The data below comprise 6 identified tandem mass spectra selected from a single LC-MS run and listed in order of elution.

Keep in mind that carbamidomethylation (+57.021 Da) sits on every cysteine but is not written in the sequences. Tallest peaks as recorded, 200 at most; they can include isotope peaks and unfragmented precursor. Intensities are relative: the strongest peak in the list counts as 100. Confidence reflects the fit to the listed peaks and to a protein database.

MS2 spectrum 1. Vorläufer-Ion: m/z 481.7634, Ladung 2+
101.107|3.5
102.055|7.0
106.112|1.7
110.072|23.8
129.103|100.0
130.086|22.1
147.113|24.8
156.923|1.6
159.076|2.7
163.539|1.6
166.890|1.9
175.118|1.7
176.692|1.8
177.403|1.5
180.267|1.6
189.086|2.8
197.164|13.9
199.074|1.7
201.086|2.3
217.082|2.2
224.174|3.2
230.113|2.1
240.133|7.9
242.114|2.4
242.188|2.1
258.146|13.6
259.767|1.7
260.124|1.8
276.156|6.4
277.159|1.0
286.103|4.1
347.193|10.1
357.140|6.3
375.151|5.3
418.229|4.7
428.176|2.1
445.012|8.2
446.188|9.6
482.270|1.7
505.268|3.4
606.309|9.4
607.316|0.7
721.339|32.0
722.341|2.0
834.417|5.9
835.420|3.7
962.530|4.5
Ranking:
#1 KIDTSAAEK (99%)
Modifications: none
Elemental formula: C40H71N11O16
Calculated mass: 961.5080 Da
Intensity explained: 71%
Bonds covered: 8 of 8
Measured neutral mass: 961.512 Da
Order not fixed by the main ion series: none
Peak labels: a1 (101.107) | imm(E) (102.055) | y1-H2O (129.103) | y1-NH3 (130.086) | y1 (147.113) | b2-H2O (224.174) | int. SAA (230.113) | int. TSA-H2O (242.114) | b2 (242.188) | y2-H2O (258.146) | int. TSA (260.124) | y2 (276.156) | y2 13C (277.159) | y3 (347.193) | int. DTSA (375.151) | y4 (418.229) | y5 (505.268) | y6 (606.309) | y6 13C (607.316) | y7 (721.339) | y7 13C (722.341) | y8 (834.417) | y8 13C (835.420)

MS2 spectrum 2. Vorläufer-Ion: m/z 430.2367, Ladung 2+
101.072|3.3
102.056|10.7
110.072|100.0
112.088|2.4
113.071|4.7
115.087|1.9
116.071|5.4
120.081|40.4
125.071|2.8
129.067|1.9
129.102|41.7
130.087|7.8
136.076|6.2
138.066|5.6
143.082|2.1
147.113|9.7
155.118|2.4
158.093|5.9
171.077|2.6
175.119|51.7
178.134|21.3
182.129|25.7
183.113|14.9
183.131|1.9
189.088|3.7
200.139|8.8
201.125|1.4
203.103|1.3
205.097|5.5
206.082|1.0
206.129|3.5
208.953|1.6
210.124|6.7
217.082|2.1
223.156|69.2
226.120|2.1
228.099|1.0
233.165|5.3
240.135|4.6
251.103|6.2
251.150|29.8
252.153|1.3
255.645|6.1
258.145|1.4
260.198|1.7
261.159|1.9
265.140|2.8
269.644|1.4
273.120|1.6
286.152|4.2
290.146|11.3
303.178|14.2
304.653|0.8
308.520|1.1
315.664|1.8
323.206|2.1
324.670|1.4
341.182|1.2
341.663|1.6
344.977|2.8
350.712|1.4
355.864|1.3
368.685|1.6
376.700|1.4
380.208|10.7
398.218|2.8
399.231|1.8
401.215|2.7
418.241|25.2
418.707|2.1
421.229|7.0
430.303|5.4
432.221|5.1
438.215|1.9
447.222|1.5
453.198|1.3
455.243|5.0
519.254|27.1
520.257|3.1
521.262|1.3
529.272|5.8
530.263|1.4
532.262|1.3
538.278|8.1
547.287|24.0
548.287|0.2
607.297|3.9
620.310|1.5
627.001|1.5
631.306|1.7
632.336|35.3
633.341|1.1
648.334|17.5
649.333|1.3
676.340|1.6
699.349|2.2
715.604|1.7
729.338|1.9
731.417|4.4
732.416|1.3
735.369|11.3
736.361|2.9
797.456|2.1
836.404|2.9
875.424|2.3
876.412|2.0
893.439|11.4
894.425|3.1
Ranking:
#1 QVLSEQR (99%)
Modifications: none
Elemental formula: C35H62N12O13
Calculated mass: 858.4559 Da
Intensity explained: 22%
Bonds covered: 5 of 6
Measured neutral mass: 858.459 Da
Order not fixed by the main ion series: Q1-V2
Peak labels: a1 (101.072) | imm(E) (102.056) | imm(R-NH3) (112.088) | y1-NH3 (158.093) | y1 (175.119) | a2 (200.139) | b2-H2O (210.124) | y2-NH3 (286.152) | y2 (303.178) | b3-H2O (323.206) | prec-H2O^2 (421.229) | y3 (432.221) | y4 (519.254) | y4 13C (520.257) | y4 13C2 (521.262) | y5 (632.336) | y5 13C (633.341)
Probable co-eluting peptide: HIFGTSTEKDR, charge 3, m/z 430.89; its peaks: b2 (251.150) | y2 (290.146) | b3 (398.218) | y3 (418.241) | b4 (455.243) | y4 (547.287) | y5 (648.334) | y6 (735.369) | y8 (893.439)

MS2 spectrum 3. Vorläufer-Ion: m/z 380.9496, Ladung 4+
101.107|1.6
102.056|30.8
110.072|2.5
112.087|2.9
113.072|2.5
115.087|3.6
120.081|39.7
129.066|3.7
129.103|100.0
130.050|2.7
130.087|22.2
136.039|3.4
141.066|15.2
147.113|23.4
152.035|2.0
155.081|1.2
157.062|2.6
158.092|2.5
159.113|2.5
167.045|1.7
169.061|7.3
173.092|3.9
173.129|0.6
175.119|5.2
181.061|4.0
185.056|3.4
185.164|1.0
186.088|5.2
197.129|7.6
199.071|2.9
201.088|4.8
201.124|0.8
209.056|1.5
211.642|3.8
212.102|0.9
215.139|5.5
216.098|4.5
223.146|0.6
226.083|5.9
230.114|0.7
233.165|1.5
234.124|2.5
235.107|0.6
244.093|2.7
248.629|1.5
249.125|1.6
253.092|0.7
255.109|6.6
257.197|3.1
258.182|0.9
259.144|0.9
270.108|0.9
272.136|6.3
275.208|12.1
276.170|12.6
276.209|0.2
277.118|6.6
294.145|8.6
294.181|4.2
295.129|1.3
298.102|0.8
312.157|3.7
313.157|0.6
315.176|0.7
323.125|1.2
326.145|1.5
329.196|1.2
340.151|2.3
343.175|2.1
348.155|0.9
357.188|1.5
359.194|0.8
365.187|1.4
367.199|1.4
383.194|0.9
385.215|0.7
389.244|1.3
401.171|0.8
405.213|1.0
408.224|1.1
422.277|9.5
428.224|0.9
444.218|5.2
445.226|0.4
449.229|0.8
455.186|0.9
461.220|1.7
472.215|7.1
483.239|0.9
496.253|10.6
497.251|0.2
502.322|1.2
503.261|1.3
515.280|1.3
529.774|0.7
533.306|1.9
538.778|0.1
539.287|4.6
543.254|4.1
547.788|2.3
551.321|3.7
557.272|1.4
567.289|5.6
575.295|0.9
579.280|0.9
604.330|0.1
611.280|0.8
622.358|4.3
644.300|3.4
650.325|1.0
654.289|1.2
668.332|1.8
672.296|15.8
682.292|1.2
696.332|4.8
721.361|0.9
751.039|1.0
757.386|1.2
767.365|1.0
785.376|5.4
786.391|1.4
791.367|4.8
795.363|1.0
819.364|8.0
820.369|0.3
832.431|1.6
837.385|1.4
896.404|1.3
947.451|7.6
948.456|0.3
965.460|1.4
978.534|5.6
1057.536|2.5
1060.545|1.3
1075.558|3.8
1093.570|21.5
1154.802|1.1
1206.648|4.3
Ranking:
#1 ANEIDRAEAEFKK (99%)
Modifications: none
Elemental formula: C65H105N19O23
Calculated mass: 1519.7631 Da
Intensity explained: 53%
Bonds covered: 9 of 12
Measured neutral mass: 1519.769 Da
Order not fixed by the main ion series: A1-N2, R6-E8
Peak labels: imm(K) (101.107) | imm(E) (102.056) | imm(R-NH3) (112.087) | imm(F) (120.081) | y1-H2O (129.103) | y1-NH3 (130.087) | y1 (147.113) | a2 (158.092) | b2-NH3 (169.061) | b2 (186.088) | y3^2 (211.642) | y2-H2O (257.197) | y2-NH3 (258.182) | y2 (275.208) | y2 13C (276.209) | b3-NH3 (298.102) | int. DRA (343.175) | int. AEF (348.155) | int. RAE (357.188) | y6-H2O^2 (367.199) | int. AEAE (401.171) | int. EFK (405.213) | y3 (422.277) | int. RAEA (428.224) | int. DRAE (472.215) | y4-H2O (533.306) | y9-NH3^2 (538.778) | y4 (551.321) | y5 (622.358) | y8 (978.534) | y9-H2O (1075.558) | y9 (1093.570) | y10 (1206.648)

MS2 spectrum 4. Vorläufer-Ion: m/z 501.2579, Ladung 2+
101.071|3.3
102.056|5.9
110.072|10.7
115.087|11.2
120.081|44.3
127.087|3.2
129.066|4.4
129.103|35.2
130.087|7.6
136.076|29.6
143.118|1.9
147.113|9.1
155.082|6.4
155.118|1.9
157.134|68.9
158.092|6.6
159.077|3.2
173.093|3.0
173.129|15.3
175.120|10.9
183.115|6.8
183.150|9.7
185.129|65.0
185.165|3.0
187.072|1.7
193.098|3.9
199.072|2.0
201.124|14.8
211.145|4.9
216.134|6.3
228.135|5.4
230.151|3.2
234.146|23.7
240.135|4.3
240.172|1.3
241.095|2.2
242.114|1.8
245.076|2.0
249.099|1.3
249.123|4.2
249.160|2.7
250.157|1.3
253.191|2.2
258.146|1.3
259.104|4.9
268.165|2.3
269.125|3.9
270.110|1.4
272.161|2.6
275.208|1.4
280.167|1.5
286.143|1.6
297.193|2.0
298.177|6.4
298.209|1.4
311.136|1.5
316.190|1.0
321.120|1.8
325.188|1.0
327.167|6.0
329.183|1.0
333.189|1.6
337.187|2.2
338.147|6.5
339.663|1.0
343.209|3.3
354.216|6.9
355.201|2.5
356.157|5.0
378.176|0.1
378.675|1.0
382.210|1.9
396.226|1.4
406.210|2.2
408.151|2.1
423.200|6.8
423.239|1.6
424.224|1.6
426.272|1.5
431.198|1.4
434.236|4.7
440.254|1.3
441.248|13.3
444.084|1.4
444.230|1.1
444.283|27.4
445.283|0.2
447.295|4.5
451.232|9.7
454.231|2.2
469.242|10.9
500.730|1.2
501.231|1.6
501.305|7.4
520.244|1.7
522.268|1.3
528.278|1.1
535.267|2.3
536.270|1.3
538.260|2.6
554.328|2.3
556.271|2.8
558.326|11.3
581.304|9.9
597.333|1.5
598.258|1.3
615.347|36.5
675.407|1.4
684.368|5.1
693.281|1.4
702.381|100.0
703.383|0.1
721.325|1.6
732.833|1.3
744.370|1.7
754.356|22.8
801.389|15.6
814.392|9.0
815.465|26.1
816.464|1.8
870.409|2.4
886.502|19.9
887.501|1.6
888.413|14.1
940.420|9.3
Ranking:
#1 LSGYFTSAR (99%)
Modifications: none
Elemental formula: C45H68N12O14
Calculated mass: 1000.4978 Da
Intensity explained: 20%
Bonds covered: 7 of 8
Measured neutral mass: 1000.501 Da
Order not fixed by the main ion series: S7-A8
Peak labels: imm(F) (120.081) | imm(Y) (136.076) | y1-NH3 (158.092) | a2 (173.129) | y1 (175.120) | b2-H2O (183.115) | b2 (201.124) | a3 (230.151) | b3-H2O (240.135) | b3 (258.146) | y3 (333.189) | y4 (434.236) | y5 (581.304) | y6 (744.370) | y7 (801.389) | y8-H2O (870.409) | y8 (888.413)
Probable co-eluting peptide: IAISGGGPLSK, charge 2, m/z 500.30; its peaks: y1 (147.113) | b2 (185.129) | y2 (234.146) | y4 (444.283) | y5 (501.305) | y6 (558.326) | y7 (615.347) | y8 (702.381) | y9 (815.465) | y10 (886.502)

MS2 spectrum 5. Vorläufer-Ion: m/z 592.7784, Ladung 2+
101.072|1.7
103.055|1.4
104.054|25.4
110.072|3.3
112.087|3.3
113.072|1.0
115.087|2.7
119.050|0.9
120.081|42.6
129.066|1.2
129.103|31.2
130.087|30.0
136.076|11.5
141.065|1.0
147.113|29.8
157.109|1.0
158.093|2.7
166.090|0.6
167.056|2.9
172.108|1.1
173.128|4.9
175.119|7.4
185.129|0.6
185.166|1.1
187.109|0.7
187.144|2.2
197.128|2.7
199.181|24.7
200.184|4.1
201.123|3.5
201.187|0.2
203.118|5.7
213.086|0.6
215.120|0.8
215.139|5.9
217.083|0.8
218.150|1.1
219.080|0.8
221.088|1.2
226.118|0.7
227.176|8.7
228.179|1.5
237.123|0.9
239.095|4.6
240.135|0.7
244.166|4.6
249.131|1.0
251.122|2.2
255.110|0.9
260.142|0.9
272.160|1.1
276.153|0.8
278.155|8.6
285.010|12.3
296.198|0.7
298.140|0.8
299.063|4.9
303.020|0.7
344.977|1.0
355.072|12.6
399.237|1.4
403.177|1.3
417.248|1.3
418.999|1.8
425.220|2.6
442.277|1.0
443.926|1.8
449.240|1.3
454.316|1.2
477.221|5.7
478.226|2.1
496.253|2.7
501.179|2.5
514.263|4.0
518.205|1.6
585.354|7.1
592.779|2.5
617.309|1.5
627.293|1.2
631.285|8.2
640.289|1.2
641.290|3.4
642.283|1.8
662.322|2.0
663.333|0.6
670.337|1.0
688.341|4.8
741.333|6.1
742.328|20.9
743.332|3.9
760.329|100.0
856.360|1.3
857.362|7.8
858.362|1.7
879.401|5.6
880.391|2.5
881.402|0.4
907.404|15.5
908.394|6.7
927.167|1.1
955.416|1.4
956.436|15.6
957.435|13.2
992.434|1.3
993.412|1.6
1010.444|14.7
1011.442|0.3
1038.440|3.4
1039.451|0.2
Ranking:
#1 ELRDMDFMK (95%)
Modifications: none
Elemental formula: C50H81N13O16S2
Calculated mass: 1183.5366 Da
Intensity explained: 57%
Bonds covered: 5 of 8
Measured neutral mass: 1183.542 Da
Order not fixed by the main ion series: E1-R3, M5-D6
Peak labels: imm(M) (104.054) | imm(R-NH3) (112.087) | imm(F) (120.081) | y1-H2O (129.103) | y1-NH3 (130.087) | y1 (147.113) | a2 (215.139) | y2-H2O (260.142) | y2 (278.155) | b3 (399.237) | int. RDM (403.177) | y3 (425.220) | b4-H2O (496.253) | b4 (514.263) | int. RDMD (518.205) | prec^2 (592.779) | b5-H2O (627.293) | b6-H2O (742.328) | b6-H2O 13C (743.332) | b6 (760.329) | a7 (879.401) | b7 (907.404) | a8 (1010.444) | a8 13C (1011.442) | b8 (1038.440) | b8 13C (1039.451)
Probable co-eluting peptide: IIVDTYGGMGR, charge 2, m/z 591.30; its peaks: y1 (175.119) | b2 (227.176) | y5 (477.221) | y6 (640.289) | y7 (741.333) | y8 (856.360)

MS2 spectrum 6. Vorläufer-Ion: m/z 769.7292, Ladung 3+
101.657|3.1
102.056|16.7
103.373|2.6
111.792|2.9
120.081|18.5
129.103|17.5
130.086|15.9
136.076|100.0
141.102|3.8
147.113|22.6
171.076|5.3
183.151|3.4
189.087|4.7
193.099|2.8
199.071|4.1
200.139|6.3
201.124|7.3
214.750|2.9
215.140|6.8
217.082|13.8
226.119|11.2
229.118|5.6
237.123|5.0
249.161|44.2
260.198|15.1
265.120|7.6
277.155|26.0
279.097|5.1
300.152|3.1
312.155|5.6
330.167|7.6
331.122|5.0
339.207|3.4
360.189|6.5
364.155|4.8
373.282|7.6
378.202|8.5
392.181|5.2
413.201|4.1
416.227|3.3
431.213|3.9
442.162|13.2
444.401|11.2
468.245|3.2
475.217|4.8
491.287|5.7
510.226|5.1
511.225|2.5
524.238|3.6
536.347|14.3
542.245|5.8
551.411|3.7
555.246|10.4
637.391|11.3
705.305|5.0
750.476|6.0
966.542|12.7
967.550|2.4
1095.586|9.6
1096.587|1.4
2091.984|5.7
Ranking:
#1 LYYDLTTDNIESELTYLLK (99%)
Modifications: none
Elemental formula: C106H163N21O36
Calculated mass: 2306.1570 Da
Intensity explained: 77%
Bonds covered: 10 of 18
Measured neutral mass: 2306.166 Da
Order not fixed by the main ion series: L1-Y2, Y3-D4, L5-I10, S12-E13
Peak labels: imm(E) (102.056) | y1-H2O (129.103) | y1-NH3 (130.086) | imm(Y) (136.076) | y1 (147.113) | int. TD-CO (189.087) | int. TD-H2O (199.071) | int. DL-CO (201.124) | int. LT (215.140) | int. TD (217.082) | int. DL (229.118) | int. TY-CO (237.123) | a2 (249.161) | y2 (260.198) | int. TY (265.120) | b2 (277.155) | int. YD (279.097) | int. DLT-H2O (312.155) | int. DLT (330.167) | int. LTY-H2O (360.189) | y3 (373.282) | int. LTY (378.202) | int. YDL (392.181) | int. DLTT (431.213) | int. YYD (442.162) | int. LTYL (491.287) | y4 (536.347) | b4 (555.246) | y5 (637.391) | y6 (750.476) | y8 (966.542) | y8 13C (967.550) | y9 (1095.586) | y9 13C (1096.587)

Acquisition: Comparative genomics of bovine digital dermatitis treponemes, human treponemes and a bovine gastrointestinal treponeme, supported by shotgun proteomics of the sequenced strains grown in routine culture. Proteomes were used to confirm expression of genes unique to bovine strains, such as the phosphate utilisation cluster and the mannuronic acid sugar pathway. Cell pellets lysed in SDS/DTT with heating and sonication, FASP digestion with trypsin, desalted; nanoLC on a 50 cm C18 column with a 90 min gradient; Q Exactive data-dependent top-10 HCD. Sample details: material: cell pellet. Digestion was done with trypsin. Acquired on Q Exactive.